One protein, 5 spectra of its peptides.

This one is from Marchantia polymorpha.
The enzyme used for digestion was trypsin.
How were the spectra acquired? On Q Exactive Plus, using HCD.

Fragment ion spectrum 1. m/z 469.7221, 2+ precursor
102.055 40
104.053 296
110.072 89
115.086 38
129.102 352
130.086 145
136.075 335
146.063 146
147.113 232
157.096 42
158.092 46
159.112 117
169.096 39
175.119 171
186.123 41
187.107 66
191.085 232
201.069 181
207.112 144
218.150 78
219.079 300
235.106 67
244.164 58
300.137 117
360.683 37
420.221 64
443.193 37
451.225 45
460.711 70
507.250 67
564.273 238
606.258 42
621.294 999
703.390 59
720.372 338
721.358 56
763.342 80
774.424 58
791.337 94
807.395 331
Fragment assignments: 175.12 = y1 | 420.22 = y4 | 507.25 = y5 | 564.27 = y6 | 621.29 = y7 | 360.68 = y8²⁺ | 807.40 = y9 | 219.08 = b2 | 158.09 = y1-NH3 | 201.07 = b2-H2O | 300.14 = b3-H2O | 191.09 = a2 | 460.71 = precursor-H2O²⁺ | 129.10 = internal VG-CO | 157.10 = internal VG | 159.11 = internal SV-CO | 169.10 = internal SV-H2O | 187.11 = internal SV | 104.05 = imm. M
What it could be:
  MSVGGSASSR, probability 99%

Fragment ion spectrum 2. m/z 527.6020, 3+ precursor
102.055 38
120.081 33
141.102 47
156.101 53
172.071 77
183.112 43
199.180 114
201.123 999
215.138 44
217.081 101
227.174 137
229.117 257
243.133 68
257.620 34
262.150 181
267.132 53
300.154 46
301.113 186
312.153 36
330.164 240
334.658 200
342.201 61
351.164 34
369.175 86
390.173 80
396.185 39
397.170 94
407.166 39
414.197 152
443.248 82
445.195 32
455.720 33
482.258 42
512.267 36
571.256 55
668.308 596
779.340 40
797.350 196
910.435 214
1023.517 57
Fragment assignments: 262.15 = y2 | 257.62 = y4²⁺ | 571.26 = y5 | 668.31 = y6 | 334.66 = y6²⁺ | 797.35 = y7 | 910.44 = y8 | 455.72 = y8²⁺ | 1023.52 = y9 | 512.27 = y9²⁺ | 229.12 = b2 | 330.16 = b3 | 445.20 = b4 | 779.34 = y7-H2O | 390.17 = y7-H2O²⁺ | 312.15 = b3-H2O | 201.12 = a2 | 199.18 = internal LL-CO | 215.14 = internal IT | 217.08 = internal TD | 227.17 = internal LL | 243.13 = internal LE | 342.20 = internal DLL | 407.17 = internal PGHD | 443.25 = internal ITDL | 102.06 = imm. E
What it could be:
  DITDLLLEPGHDSR, probability 99%

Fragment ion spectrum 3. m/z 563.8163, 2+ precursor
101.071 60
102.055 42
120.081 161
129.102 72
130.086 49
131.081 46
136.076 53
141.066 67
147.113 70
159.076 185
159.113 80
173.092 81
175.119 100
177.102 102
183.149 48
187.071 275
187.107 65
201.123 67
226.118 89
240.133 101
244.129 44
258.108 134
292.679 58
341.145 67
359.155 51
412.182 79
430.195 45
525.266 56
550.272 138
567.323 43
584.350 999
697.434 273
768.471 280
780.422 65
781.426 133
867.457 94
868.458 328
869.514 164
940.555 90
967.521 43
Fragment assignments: 175.12 = y1 | 584.35 = y5 | 292.68 = y5²⁺ | 697.43 = y6 | 768.47 = y7 | 869.51 = y8 | 940.56 = y9 | 187.07 = b2 | 258.11 = b3 | 359.16 = b4 | 430.20 = b5 | 567.32 = y5-NH3 | 341.15 = b4-H2O | 412.18 = b5-H2O | 525.27 = b6-H2O | 159.08 = a2 | 173.09 = internal AT | 226.12 = internal ATA-H2O | 244.13 = internal ATA | 101.07 = imm. Q | 102.06 = imm. E
What it could be:
  GEATALPLAQR, probability 99%

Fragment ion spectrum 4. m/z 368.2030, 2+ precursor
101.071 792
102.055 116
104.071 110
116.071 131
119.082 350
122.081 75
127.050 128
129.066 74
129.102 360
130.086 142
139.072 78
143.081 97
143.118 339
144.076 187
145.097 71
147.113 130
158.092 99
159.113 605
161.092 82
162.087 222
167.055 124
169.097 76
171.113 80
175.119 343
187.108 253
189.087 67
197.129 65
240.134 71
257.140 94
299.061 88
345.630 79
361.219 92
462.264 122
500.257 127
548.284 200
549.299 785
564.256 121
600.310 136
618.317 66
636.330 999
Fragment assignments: 175.12 = y1 | 361.22 = y3 | 462.26 = y4 | 549.30 = y5 | 636.33 = y6 | 187.11 = b2 | 158.09 = y1-NH3 | 618.32 = y6-H2O | 169.10 = b2-H2O | 159.11 = a2 | 161.09 = internal ST-CO | 189.09 = internal ST
What it could be:
  VSSTSVR, probability 99%

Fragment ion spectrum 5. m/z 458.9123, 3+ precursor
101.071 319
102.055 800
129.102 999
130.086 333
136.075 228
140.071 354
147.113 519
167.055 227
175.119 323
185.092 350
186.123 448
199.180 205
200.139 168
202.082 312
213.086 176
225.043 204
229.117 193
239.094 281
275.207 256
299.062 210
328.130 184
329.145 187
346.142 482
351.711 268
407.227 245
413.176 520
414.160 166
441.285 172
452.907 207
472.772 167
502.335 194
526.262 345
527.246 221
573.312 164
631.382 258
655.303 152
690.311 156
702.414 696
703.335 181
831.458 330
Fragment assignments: 147.11 = y1 | 275.21 = y2 | 502.34 = y4 | 631.38 = y5 | 702.41 = y6 | 351.71 = y6²⁺ | 831.46 = y7 | 472.77 = y8²⁺ | 573.31 = y10²⁺ | 129.10 = y1-H2O | 130.09 = y1-NH3 | 407.23 = y7-H2O²⁺ | 213.09 = b2-NH3 | 413.18 = b4-H2O | 414.16 = b4-NH3 | 526.26 = b5-H2O | 527.25 = b5-NH3 | 655.30 = b6-H2O | 101.07 = a1 | 452.91 = precursor-H2O³⁺ | 202.08 = internal SN | 329.15 = internal AEQ | 102.06 = imm. E
What it could be:
  QTSNLEAEQVKK, probability 99%

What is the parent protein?
Auxin transport protein BIG (AXG93_4324s1370, A0A176VZX8).